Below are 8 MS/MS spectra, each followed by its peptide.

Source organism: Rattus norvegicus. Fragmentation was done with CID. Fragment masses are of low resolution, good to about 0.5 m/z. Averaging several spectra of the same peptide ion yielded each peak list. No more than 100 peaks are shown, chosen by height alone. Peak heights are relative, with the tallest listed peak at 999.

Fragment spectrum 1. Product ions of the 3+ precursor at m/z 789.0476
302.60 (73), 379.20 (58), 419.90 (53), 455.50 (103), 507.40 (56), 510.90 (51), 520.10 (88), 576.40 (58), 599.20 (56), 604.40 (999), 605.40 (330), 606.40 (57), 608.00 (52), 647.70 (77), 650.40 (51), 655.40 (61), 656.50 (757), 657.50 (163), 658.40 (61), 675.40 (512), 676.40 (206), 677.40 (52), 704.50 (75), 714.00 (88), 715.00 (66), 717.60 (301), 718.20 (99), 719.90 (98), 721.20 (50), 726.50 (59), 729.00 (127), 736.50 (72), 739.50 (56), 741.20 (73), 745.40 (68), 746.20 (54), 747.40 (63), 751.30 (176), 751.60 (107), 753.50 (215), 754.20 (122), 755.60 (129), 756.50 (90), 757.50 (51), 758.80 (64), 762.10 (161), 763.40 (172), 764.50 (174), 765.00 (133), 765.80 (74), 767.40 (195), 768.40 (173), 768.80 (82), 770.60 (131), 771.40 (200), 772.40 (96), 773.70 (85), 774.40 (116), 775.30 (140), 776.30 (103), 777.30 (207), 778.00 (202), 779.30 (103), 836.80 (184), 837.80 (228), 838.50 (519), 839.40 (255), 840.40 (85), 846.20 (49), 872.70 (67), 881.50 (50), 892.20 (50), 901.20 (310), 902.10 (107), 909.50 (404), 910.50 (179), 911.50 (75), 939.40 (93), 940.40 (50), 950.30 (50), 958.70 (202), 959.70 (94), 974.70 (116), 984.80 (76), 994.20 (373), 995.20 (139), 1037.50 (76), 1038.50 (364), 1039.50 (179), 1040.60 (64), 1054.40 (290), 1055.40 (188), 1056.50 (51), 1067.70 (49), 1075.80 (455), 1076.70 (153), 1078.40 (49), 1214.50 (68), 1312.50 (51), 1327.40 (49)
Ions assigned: 507.40 y4+, 604.40 y5+ +P, 675.40 y6+ +A, 838.50 y7+ +Y, 909.50 y8+ +A, 455.50 y8++, 1038.50 y9+ +E, 576.40 y10++ +I, 656.50 y11++ +C(+57.02), 714.00 y12++ +D, 901.20 y15++ +KVF, 994.20 y17++ +AD, 1075.80 y18++ +Y, 717.60 y18+++, 751.30 y19+++ +T, 379.20 b3+ +NTY, 939.40 b8+, 1054.40 b9+ +D, 1214.50 b10+ +C(+57.02), 608.00 b10++, 729.00 b12++ +IE, 764.50 b13++ +A, 881.50 b15++ +YA, 774.40 b7-H2O+, 1037.50 b9-NH3+, 719.90 b12-H2O++, 836.80 y14++ or b14-H2O++, 958.70 y16++ or b17++, 605.40 y5+ iso1, 676.40 y6+ iso1, 839.40 y7+ iso1, 910.50 y8+ iso1, 940.40 b8+ iso1, 1039.50 y9+ iso1, 1055.40 b9+ iso1
Match: NTYADKVFDC(+57.02)IEAYAPGFKR
Estimated confidence: 0.99
Alternative assignments: none

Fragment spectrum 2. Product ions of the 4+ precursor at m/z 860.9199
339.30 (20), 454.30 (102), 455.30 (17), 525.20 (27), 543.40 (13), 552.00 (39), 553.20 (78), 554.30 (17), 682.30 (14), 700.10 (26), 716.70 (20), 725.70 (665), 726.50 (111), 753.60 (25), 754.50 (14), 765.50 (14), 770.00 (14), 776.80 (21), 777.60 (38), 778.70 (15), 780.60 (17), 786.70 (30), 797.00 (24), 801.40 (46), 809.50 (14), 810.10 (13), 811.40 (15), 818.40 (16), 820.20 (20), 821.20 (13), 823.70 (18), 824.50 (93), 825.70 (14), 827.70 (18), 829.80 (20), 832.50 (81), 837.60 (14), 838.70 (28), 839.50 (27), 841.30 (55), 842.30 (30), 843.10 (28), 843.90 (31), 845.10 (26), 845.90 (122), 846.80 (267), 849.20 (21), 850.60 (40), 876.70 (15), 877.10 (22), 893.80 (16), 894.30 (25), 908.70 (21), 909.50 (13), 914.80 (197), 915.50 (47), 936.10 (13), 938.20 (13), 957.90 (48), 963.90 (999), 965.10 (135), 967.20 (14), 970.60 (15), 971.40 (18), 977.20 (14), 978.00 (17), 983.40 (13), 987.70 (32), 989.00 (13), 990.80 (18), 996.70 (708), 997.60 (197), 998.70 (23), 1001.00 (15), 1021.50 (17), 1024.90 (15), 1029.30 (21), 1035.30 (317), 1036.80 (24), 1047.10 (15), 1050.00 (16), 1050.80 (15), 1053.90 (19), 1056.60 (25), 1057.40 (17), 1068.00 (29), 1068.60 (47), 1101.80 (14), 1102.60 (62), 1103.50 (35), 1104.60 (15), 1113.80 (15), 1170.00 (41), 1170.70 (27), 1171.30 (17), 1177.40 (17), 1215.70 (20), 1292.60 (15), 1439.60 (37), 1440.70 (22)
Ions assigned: 777.60 y7+, 1102.60 y10+ +PLD, 552.00 y10++, 725.70 y13++ +PHL, 914.80 y25+++, 963.90 y26+++ +F, 1035.30 y28+++ +DV, 454.30 b4+, 553.20 b5+ +V, 820.20 b15++, 824.50 y22+++ or y15-H2O++, 996.70 b18++ or y27+++, 455.30 b4+ iso1, 554.30 b5+ iso1, 778.70 y7+ iso1, 1103.50 y10+ iso1
Match: Q(-17.03)QVDVFDGVLVC(+57.02)TGHHTDPHLPLDSFPGIEK
Estimated confidence: 0.99
Alternative assignments: none

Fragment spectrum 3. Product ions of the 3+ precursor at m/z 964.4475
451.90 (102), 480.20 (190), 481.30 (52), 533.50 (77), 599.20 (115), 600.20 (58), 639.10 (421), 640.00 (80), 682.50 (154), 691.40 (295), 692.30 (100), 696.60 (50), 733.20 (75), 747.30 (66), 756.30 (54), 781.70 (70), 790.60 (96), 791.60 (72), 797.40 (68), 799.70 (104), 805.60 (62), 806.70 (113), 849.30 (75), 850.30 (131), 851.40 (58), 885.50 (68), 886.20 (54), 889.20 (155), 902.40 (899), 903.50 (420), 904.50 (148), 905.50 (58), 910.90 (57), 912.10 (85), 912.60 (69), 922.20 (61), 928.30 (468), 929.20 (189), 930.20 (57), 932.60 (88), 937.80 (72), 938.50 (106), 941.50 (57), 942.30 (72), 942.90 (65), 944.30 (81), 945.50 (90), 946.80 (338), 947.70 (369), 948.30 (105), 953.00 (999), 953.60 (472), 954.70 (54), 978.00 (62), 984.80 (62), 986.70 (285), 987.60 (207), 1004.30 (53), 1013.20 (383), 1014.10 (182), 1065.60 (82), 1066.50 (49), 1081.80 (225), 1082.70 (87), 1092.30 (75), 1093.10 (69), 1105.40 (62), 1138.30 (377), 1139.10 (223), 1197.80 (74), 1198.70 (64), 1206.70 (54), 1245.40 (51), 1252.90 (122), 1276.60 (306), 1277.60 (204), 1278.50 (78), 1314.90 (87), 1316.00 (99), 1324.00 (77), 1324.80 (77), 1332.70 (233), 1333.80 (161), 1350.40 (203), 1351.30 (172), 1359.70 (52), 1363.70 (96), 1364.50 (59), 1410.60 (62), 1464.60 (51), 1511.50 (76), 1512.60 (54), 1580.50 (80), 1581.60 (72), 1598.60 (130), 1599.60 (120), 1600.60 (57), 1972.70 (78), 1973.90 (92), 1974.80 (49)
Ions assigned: 480.20 y4+, 691.40 y6+ +PN, 902.40 y8+ +PN, 451.90 y8++, 1065.60 y9+ +Y, 1276.60 y11+ +PN, 639.10 y11++, 1363.70 y12+ +S, 682.50 y12++, 1464.60 y13+ +T, 806.70 y14++ +F, 1013.20 y19++, 1081.80 y20++ +H, 1138.30 y21++ +L, 1252.90 y24++ +GGD, 1332.70 y25++ +C(+57.02), 1206.70 b23++, 599.20 b6-H2O+, 849.30 b8-H2O+, 850.30 b8-NH3+, 1105.40 b11-NH3+, 1410.60 b14-NH3+, 986.70 b19-H2O++, 1314.90 b25-H2O++ or b25-NH3++, 481.30 y4+ iso1, 692.30 y6+ iso1, 851.40 b8-NH3+ iso1, 903.50 y8+ iso1, 1066.50 y9+ iso1, 1277.60 y11+ iso1, 1364.50 y12+ iso1
Match: QVC(+57.02)GGDLHGPTGTFTSPNYPNPNPHAR
Estimated confidence: 0.99
Alternative assignments: none

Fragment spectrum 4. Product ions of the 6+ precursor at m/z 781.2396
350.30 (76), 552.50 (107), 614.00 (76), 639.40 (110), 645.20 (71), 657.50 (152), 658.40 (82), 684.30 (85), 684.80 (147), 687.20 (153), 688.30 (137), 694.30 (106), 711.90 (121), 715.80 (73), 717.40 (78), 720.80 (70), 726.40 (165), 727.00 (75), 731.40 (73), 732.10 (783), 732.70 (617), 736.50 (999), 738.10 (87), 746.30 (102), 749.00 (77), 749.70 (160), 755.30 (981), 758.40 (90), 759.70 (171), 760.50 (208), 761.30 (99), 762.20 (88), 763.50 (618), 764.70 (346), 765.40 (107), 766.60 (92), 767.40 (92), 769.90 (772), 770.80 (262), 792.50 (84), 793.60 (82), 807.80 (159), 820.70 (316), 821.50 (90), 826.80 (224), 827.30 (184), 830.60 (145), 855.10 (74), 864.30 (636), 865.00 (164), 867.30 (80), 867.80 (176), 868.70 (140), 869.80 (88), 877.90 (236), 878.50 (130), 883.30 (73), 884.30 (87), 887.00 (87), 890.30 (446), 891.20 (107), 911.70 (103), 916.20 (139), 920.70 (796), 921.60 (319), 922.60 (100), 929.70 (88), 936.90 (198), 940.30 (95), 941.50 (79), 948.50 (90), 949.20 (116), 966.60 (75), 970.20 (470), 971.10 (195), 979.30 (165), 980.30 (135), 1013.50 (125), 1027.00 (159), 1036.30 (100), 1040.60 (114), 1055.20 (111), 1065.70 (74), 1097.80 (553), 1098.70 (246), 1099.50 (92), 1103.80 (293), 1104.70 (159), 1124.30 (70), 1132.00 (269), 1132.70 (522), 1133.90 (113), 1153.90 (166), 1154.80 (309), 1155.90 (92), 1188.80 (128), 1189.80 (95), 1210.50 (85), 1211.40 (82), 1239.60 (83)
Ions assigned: 763.50 y6+, 920.70 y15++, 970.20 y16++ +V, 1132.00 y20++, 755.30 y20+++, 1188.80 y21++ +I, 350.30 b3+ +VHI, 1040.60 b18++, 1097.80 b19++ +N, 769.90 b20+++ +I, 820.70 y13++ or b22-H2O+++
Match: VHIISFKDPNPM(+15.99)HIDATFNIIGPGLVLSNPDRPC(+57.02)HQIDLFK
Estimated confidence: 0.90
Alternative assignments: none

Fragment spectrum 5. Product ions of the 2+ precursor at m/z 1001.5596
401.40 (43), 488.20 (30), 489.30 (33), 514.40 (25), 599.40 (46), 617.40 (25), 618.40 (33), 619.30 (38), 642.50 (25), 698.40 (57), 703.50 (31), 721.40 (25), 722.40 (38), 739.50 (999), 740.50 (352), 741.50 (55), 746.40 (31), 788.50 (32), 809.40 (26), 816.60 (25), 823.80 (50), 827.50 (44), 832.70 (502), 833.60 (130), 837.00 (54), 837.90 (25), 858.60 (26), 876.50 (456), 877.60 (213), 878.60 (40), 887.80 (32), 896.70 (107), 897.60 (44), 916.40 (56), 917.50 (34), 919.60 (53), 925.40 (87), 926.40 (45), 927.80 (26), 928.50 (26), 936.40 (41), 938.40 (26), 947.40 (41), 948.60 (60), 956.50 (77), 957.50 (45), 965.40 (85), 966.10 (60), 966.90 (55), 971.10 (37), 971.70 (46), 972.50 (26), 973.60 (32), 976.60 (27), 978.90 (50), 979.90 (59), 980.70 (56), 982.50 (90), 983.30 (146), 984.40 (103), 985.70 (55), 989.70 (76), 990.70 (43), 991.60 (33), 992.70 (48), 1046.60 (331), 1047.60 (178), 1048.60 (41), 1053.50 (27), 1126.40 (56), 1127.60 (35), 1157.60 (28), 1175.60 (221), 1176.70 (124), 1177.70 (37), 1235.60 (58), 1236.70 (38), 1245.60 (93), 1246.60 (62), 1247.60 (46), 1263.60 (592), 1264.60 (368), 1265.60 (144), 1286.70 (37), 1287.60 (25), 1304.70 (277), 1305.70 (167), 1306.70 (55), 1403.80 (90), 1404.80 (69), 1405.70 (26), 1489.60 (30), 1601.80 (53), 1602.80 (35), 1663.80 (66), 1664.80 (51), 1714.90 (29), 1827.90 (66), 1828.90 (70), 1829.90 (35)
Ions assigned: 401.40 y3+ +IIR, 514.40 y4+ +I, 642.50 y5+ +Q, 739.50 y6+ +P, 876.50 y7+ +H, 989.70 y8+ +L, 1046.60 y9+ +G, 1175.60 y10+ +E, 1304.70 y11+ +E, 1403.80 y12+ +V, 1663.80 y14+ +PY, 832.70 y14++, 896.70 y15++ +K, 599.40 b5+, 698.40 b6+ +V, 827.50 b7+ +E, 956.50 b8+ +E, 1263.60 b11+ +GLH, 1601.80 b14+ +PQI, 1714.90 b15+ +I, 1827.90 b16+ +I, 721.40 y6-H2O+, 722.40 y6-NH3+, 858.60 y7-H2O+, 1157.60 y10-H2O+, 1286.70 y11-H2O+, 809.40 b7-H2O+, 938.40 b8-H2O+, 1245.60 b11-H2O+, 1235.60 a11+, 740.50 y6+ iso1, 877.60 y7+ iso1, 957.50 b8+ iso1, 990.70 y8+ iso1, 1047.60 y9+ iso1, 1176.70 y10+ iso1, 1264.60 b11+ iso1, 1305.70 y11+ iso1, 1404.80 y12+ iso1, 1602.80 b14+ iso1, 1664.80 y14+ iso1, 1828.90 b16+ iso1
Match: Q(-17.03)VKPYVEEGLHPQIIIR
Estimated confidence: 0.99
Alternative assignments: none

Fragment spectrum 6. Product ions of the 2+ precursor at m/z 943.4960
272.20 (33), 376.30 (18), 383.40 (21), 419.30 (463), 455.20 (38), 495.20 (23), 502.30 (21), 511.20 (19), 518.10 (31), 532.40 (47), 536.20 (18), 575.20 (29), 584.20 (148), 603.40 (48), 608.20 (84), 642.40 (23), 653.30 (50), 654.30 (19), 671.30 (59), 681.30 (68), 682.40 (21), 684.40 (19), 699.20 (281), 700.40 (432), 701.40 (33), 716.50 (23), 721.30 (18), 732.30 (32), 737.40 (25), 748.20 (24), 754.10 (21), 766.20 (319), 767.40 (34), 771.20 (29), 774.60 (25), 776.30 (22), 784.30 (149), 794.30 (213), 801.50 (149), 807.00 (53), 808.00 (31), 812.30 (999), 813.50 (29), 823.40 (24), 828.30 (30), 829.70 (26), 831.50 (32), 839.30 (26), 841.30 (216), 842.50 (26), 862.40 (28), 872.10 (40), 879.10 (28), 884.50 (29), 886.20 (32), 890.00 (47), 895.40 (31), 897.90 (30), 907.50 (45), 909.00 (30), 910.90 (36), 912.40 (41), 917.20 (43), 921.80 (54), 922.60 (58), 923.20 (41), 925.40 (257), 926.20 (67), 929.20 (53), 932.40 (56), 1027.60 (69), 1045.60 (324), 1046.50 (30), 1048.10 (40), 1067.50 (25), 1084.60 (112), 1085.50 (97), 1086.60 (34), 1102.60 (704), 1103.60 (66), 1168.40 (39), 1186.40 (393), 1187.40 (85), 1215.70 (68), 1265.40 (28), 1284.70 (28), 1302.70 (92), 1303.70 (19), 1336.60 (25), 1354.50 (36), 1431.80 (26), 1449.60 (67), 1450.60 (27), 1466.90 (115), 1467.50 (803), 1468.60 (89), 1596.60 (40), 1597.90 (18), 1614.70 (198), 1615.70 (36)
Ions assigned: 272.20 y2+ +PR, 419.30 y3+ +F, 532.40 y4+ +I, 603.40 y5+ +A, 700.40 y6+ +P, 801.50 y7+ +T, 1045.60 y9+ +PF, 1102.60 y10+ +G, 1215.70 y11+ +L, 608.20 y11++, 1302.70 y12+ +S, 1431.80 y13+ +E, 455.20 b4+, 584.20 b5+ +E, 671.30 b6+ +S, 784.30 b7+ +L, 841.30 b8+ +G, 1186.40 b11+ +PFT, 1354.50 b13+ +PA, 1467.50 b14+ +I, 1614.70 b15+ +F, 1027.60 y9-H2O+, 1084.60 y10-H2O+, 1284.70 y12-H2O+, 653.30 b6-H2O+, 823.40 b8-H2O+, 1067.50 b10-H2O+, 1336.60 b13-H2O+, 766.20 y14++ or b7-H2O+, 701.40 y6+ iso1, 1046.50 y9+ iso1, 1103.60 y10+ iso1, 1187.40 b11+ iso1, 1303.70 y12+ iso1, 1468.60 b14+ iso1, 1615.70 b15+ iso1
Match: Q(-17.03)PFVESLGPFTPAIFPR
Estimated confidence: 0.99
Alternative assignments: none

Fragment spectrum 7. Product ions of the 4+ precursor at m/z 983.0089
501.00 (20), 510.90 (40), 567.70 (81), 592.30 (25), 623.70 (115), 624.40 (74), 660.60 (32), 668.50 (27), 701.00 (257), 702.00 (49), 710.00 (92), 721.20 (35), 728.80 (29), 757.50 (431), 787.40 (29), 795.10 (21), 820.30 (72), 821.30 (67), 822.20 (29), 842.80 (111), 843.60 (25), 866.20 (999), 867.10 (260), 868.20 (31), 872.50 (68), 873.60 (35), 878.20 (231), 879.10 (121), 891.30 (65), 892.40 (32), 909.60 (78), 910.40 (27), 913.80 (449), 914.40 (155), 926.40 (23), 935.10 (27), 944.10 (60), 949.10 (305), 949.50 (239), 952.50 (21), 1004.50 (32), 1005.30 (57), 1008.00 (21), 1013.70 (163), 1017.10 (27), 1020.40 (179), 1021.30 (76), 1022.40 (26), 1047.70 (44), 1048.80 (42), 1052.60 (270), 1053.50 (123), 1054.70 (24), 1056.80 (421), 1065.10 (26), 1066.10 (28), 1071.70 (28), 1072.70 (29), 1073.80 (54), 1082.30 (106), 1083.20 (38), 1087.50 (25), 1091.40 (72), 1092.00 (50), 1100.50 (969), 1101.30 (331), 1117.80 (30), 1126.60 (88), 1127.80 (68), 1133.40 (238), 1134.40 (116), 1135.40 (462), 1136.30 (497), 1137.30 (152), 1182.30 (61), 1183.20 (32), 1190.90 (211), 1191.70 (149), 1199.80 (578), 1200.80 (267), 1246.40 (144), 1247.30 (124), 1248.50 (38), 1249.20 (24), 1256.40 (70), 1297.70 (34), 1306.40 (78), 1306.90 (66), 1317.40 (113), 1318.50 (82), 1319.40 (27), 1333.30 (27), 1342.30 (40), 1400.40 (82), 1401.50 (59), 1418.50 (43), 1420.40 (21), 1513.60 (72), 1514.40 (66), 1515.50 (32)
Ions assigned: 872.50 y8+, 878.20 y17++, 913.80 y18++ +A, 949.10 y19++ +A, 1056.80 y21++ +SQ, 1100.50 y22++ +S, 1135.40 y23++ +A, 757.50 y23+++, 1199.80 y24++ +Q, 1342.30 y27++ +ATL, 592.30 b5+, 721.20 b6+ +E, 820.30 b7+ +V, 891.30 b8+ +A, 1020.40 b9+ +E, 1133.40 b10+ +L, 567.70 b10++, 1246.40 b11+ +L, 623.70 b11++, 1317.40 b12+ +A, 1418.50 b13+ +T, 710.00 b13++, 866.20 b16++ +LQA, 1017.10 b19++ +SSQ, 1052.60 b20++ +A, 1126.60 y23-H2O++, 873.60 y8+ iso1, 892.40 b8+ iso1, 1021.30 b9+ iso1, 1134.40 b10+ iso1, 1247.30 b11+ iso1, 1318.50 b12+ iso1
Match: Q(-17.03)VHDEEVAELLATLQASSQAAAEVDVAVAKPDLTSALR
Estimated confidence: 0.98
Alternative assignments: none

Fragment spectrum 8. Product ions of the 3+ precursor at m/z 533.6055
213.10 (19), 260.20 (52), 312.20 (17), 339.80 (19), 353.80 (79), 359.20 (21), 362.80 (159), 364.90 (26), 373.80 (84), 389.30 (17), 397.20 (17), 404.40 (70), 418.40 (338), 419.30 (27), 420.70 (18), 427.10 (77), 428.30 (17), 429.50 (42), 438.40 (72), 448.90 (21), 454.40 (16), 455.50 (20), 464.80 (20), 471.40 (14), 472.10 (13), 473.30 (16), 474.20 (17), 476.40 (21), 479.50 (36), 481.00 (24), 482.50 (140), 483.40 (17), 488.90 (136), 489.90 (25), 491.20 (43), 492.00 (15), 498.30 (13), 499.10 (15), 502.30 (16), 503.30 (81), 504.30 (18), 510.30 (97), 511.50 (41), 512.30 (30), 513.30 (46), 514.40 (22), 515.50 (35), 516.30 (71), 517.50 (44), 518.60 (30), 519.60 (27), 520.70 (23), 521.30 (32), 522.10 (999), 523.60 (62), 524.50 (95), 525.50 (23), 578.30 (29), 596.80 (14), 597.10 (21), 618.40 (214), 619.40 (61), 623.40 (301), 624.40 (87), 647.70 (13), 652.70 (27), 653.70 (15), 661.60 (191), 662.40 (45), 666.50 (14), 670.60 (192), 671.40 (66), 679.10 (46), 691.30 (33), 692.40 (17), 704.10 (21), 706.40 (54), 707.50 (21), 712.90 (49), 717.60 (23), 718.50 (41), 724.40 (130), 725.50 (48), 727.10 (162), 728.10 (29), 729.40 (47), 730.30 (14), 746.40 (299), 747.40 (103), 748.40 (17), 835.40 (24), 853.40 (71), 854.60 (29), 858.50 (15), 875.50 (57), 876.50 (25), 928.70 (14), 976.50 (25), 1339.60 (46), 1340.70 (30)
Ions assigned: 260.20 y2+ +IK, 503.30 y4+ +NE, 618.40 y5+ +D, 746.40 y6+ +Q, 373.80 y6++, 875.50 y7+ +E, 438.40 y7++, 976.50 y8+ +T, 488.90 y8++, 510.30 b4+, 623.40 b5+ +L, 724.40 b6+ +T, 362.80 b6++, 853.40 b7+ +E, 1339.60 b11+, 670.60 b11++, 727.10 b12++ +I, 729.40 y6-NH3+, 706.40 b6-H2O+, 418.40 b7-H2O++, 482.50 b8-H2O++, 661.60 b11-H2O++, 504.30 y4+ iso1, 619.40 y5+ iso1, 624.40 b5+ iso1, 707.50 b6-H2O+ iso1, 725.50 b6+ iso1, 730.30 y6-NH3+ iso1, 747.40 y6+ iso1, 854.60 b7+ iso1, 876.50 y7+ iso1, 1340.70 b11+ iso1
Match: Q(-17.03)RELLTEQDNEIK
Estimated confidence: 0.99
Alternative assignments: none